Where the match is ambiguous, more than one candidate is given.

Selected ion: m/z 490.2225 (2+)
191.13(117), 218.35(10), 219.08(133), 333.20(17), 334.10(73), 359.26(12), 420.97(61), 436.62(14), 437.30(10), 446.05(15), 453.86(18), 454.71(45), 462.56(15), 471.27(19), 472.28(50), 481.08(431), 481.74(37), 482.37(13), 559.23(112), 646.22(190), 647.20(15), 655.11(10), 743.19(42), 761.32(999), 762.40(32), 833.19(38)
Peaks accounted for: 559.23 (y5), 646.22 (y6), 761.32 (y7), 454.71 (y8(2+)), 219.08 (b2), 334.10 (b3), 833.19 (b8), 743.19 (y7-18), 191.13 (a2), 481.08 (precursor-18(2+)), 762.40 (y7 iso1)
Candidates, best first:
* AFDSPEGEK (confident, 99%)
Elemental formula: C42H62N10O17
Calculated monoisotopic mass: 978.4294 Da
Precursor mass error: +1.0 ppm
Explained intensity: 88%
Bond coverage: 5 of 8
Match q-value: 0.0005
Measured neutral mass: 978.430 Da

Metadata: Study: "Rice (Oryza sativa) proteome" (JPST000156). Material from Oryza sativa was analysed. Conditions of this sample: material: undifferentiated cultured cells; extract: tryptic digest; fraction: SCX fraction 2. The protease used was trypsin. The experiment used LTQ Orbitrap as its mass spectrometer. Fragments were measured at unit resolution, so match them within 0.5 m/z.